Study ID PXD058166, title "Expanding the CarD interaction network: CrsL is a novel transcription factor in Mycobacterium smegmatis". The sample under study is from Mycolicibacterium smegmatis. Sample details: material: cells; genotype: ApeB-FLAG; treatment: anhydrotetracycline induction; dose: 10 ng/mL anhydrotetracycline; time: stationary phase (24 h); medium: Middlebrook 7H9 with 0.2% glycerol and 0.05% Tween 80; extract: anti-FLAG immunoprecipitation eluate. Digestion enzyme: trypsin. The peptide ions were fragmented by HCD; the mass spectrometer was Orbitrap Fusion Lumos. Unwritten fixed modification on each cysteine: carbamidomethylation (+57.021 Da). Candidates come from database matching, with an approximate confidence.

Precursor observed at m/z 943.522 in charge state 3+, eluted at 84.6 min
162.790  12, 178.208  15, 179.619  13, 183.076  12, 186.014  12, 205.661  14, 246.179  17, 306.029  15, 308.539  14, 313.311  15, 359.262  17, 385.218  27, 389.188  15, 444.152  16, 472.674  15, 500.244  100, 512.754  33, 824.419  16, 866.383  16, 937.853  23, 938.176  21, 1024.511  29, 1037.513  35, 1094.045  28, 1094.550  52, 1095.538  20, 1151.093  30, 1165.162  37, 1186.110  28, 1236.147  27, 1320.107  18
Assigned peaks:
m/z 246.179: y2
m/z 359.262: y3
m/z 1165.162: y22(2+)
m/z 385.218: b3
m/z 500.244: b4
m/z 824.419: b7
m/z 1024.511: b9
m/z 512.754: b9(2+)
m/z 1095.538: b10
m/z 1037.513: b19(2+)
m/z 1094.045: b20(2+)
m/z 1186.110: b22(2+)
m/z 937.853: parent-NH3(3+)
m/z 1094.550: b20(2+) 13C
Proposed peptide: RLDDPQVAEALNSLLDHADLLAVLVK
Estimated confidence: fairly high
Theoretical neutral mass: 2827.5444 Da
Intensity explained: 62%
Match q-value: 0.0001
Residues whose order the peaks leave open: R1-D3, P5-V7, A8-E9, L11-D19, L21-A22, V25-K26